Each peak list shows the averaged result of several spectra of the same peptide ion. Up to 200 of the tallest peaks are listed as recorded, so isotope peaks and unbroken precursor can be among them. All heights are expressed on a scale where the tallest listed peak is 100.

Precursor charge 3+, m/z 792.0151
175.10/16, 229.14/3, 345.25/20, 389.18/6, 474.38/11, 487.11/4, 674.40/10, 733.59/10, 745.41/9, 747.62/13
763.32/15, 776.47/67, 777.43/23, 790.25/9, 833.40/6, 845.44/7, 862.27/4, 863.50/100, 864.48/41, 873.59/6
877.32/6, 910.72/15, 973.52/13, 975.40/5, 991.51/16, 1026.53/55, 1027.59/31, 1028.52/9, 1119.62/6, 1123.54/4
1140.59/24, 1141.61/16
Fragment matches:
175.10: y1
345.25: y3
474.38: y4
747.62: b13-H2O++
776.47: y8
777.43: y8 M+1
845.44: y9-H2O
863.50: y9
864.48: y9 M+1
910.72: y17++
973.52: b9-H2O
991.51: b9
1026.53: y10
1027.59: y10 M+1
1140.59: y11
1141.61: y11 M+1
Candidate: QS(+79.97)SATHDAIDKNYSGSSAEGLR
Assignment confidence: uncertain
Lower-ranked matches: QSS(+79.97)ATHDAIDKNYSGSSAEGLR - outside chance; QSSAT(+79.97)HDAIDKNYSGSSAEGLR - outside chance
Too few site-determining ions to place the modification firmly.

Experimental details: The sample under study is from Zea mays. Fragmentation type: HCD. Fragment tolerance: 0.5 m/z.